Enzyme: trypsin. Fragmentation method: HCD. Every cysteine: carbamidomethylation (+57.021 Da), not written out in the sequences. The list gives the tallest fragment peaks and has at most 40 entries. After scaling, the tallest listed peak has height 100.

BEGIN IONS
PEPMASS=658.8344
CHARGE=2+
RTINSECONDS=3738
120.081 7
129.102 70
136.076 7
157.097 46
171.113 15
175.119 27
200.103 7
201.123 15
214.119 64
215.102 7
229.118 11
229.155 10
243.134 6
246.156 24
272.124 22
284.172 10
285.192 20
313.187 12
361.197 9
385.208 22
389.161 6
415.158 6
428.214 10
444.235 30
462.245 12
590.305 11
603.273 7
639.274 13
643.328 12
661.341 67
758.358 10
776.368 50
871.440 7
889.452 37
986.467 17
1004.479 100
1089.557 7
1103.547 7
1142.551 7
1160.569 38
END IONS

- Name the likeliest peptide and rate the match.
    [+43.0058]-LGVDLDAQTWR 99%

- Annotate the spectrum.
  129.102: a1, 157.097: b1, 175.119: y1, 200.103: internal AQ, 201.123: internal DL-CO, 214.119: b2, 215.102: internal VD, 229.118: internal DL, 272.124: internal GVD, 285.192: a3, 313.187: b3, 361.197: y2, 385.208: internal GVDL, 428.214: b4, 444.235: y3-H2O, 462.245: y3, 590.305: y4, 643.328: y5-H2O, 661.341: y5, 758.358: y6-H2O, 776.368: y6, 871.440: y7-H2O, 889.452: y7, 986.467: y8-H2O, 1004.479: y8, 1103.547: y9, 1142.551: b10, 1160.569: y10

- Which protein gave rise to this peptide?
  Trifunctional purine biosynthetic protein adenosine-3 (GART, P22102), residues 698 to 708.

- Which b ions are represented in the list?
  b1, b2, b3, b4 and b10.